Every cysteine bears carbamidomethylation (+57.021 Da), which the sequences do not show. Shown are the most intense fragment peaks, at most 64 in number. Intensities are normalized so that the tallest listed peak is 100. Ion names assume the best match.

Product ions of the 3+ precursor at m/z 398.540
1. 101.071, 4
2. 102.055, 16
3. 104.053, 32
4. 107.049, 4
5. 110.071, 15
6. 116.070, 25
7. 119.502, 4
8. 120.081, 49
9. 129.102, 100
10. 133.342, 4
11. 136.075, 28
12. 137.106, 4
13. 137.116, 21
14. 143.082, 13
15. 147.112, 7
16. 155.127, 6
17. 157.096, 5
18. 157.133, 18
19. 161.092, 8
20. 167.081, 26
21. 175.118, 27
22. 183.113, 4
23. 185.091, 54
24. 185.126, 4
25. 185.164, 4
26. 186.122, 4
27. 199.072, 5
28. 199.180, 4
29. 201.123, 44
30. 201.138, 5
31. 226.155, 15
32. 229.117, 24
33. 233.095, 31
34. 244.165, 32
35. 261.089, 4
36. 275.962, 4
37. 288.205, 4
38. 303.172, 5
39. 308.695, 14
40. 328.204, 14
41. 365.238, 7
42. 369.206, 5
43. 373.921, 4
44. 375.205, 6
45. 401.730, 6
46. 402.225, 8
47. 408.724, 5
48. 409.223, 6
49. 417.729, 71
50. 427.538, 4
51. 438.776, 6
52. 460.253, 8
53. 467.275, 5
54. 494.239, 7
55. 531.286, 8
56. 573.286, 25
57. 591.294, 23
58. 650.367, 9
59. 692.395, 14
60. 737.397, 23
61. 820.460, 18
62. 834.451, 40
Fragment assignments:
| m/z | ion |
|---|---|
| 147.112 | y1 +K |
| 244.165 | y2 +P |
| 375.205 | y3 +M |
| 650.367 | y5 +FK |
| 737.397 | y6 +S |
| 369.206 | y6 2+ |
| 834.451 | y7 +P |
| 417.729 | y7 2+ |
| 229.117 | b2 +VE |
| 129.102 | y1-H2O |
| 226.155 | y2-H2O |
| 408.724 | y7-H2O 2+ |
| 201.123 | a2 |
| 460.253 | int PSFK |
| 494.239 | int SFKM |
| 591.294 | int PSFKM |
| 102.055 | Imm-E |
| 104.053 | Imm-M |
| 120.081 | Imm-F |
Suggested sequence: VEMPSFKMPK - 70%; or VQ(+0.98)MPSFKMPK - 20%
Different peptides fit this precursor.
Observed mass: 1192.598 Da

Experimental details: Organism: Homo sapiens. Experimental condition: material: cell lysate; method: SILAC, Q Exactive; silac pair: MCF-10A vs MCF-7. The protease used was trypsin. The technique used to fragment the peptides was HCD.